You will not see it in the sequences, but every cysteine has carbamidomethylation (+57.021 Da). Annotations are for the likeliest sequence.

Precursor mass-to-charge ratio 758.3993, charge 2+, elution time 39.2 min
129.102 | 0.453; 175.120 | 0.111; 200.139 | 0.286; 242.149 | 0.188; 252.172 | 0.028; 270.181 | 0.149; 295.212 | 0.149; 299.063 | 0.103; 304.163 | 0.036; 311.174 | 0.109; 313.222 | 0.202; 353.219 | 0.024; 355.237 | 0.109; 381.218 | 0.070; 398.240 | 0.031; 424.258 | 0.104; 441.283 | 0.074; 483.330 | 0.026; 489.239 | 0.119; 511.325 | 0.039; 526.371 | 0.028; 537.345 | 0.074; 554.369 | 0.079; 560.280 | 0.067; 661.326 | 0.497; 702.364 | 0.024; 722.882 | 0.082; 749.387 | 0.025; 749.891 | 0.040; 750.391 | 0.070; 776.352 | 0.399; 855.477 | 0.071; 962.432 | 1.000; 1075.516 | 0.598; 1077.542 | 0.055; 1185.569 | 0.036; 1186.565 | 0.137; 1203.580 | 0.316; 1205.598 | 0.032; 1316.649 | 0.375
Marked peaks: y1 +R (175.120), y2 +E (304.163), y4 +GQ (489.239), y5 +A (560.280), y6 +T (661.326), y7 +D (776.352), y8 +W (962.432), y9 +I (1075.516), y10 +Q (1203.580), b3 +IKA (313.222), b4 +Q (441.283), b5 +I (554.369), b7 +WD (855.477), y10-H2O (1185.569), y10-NH3 (1186.565), b3-H2O (295.212), b4-NH3 (424.258), b5-NH3 (537.345), a5 (526.371), parent-H2O++ (749.387), parent-NH3++ (749.891), internal KA (200.139), internal QI (242.149), parent-NH3++ isotope (750.391)
Potential peptides:
  IKAQIWDTAGQER, 0.98
PTMs: none
Elemental formula: C66H106N20O21
Monoisotopic mass: 1514.7841 Da
Precursor error: -0.1 ppm
Explained intensity: 73%
Bond coverage: 9 of 12
Observed mass: 1514.784 Da
Order not shown by the fragments: I1-A3, G10-Q11

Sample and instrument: Sample origin: Homo sapiens. Ion dissociation was performed by HCD.